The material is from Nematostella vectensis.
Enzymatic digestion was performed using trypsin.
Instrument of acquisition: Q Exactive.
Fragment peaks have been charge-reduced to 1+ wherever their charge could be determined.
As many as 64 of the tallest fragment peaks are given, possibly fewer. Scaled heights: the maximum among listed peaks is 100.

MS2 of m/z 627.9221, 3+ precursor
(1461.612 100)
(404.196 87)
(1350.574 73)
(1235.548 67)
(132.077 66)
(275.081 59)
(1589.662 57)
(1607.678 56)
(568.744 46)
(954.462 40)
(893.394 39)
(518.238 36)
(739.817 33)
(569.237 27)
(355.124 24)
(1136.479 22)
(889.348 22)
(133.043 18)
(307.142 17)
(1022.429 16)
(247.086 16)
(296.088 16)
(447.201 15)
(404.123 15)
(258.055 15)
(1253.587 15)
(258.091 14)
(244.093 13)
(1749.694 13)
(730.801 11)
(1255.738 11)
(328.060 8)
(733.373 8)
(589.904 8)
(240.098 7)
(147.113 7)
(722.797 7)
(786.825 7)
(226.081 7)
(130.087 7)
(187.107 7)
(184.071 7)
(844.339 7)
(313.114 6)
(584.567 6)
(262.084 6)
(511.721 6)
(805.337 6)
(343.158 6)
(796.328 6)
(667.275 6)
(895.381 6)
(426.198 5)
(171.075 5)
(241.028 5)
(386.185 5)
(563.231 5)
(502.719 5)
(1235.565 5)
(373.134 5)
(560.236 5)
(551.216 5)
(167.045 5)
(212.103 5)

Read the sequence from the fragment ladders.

Precursor m/z 627.9221, charge 3+, neutral mass 1880.744 Da.

y-ion ladder, read starting at the C-terminus, from H2O plus a proton (19.018):
y1 147.113: +128.095 = K
y2 307.142: +160.029 = C(+57.02)
y3 404.196: +97.054 = P
y4 518.238: +114.042 = N
y ion 893.394: +375.156 = a stretch that the mass alone does not identify
y ion 1022.429: +129.035 = E
y ion 1136.479: +114.050 = N
y ion 1235.548: +99.069 = V
y ion 1350.574: +115.026 = D
y ion 1607.678: +257.104 = a gap consistent with A + W, or E + Q
Step from the final y ion to the whole peptide (MH+): 274.07 = a gap consistent with C(+57.02) + N

b fragments, read from the N-terminus, starting with one proton (1.007):
b2 275.081: +274.074 = a gap consistent with C(+57.02) + N
b3 404.123: +129.042 = E

b 404.123 plus y 1350.574 differs from the neutral mass plus two protons by 128.06 = Q

Putting the steps together: [gap 274.074]EQDVNE[gap 375.156]NPC(cam)K. This is not a full sequence.

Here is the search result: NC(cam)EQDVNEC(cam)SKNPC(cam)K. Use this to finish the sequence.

274.074: NC(cam), 274.074 by calculation
375.156: C(cam)SK, 375.158 by calculation
Peptide mass: 1880.745 Da (calculated).

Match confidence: 99%
Fragment annotation:
| m/z | ion |
|---|---|
| 1461.612 | y12-NH3+ |
| 404.196 | y3+ |
| 1350.574 | y11+ |
| 1235.548 | y10+ |
| 275.081 | b2+ |
| 1589.662 | y13-H2O+ |
| 1607.678 | y13+ |
| 568.744 | y9++ |
| 893.394 | y7+ |
| 518.238 | y4+ |
| 739.817 | y12++ |
| 355.124 | int. EQD-H2O |
| 1136.479 | y9+ |
| 133.043 | Imm-C(cam) |
| 307.142 | y2+ |
| 1022.429 | y8+ |
| 247.086 | a2+ |
| 447.201 | y7++ |
| 404.123 | b3+ |
| 258.055 | b2-NH3+ |
| 258.091 | int. PC(cam) |
| 244.093 | int. QD |
| 1749.694 | y14-H2O+ |
| 589.904 | y14+++ |
| 147.113 | y1+ |
| 130.087 | y1-NH3+ |
| 511.721 | y8++ |
| 343.158 | int. QDV |
| 667.275 | y11-NH3++ |
| 386.185 | y3-H2O+ |
| 502.719 | y8-H2O++ |
| 373.134 | int. EQD |
| 560.236 | y9-NH3++ |
| 212.103 | int. NP |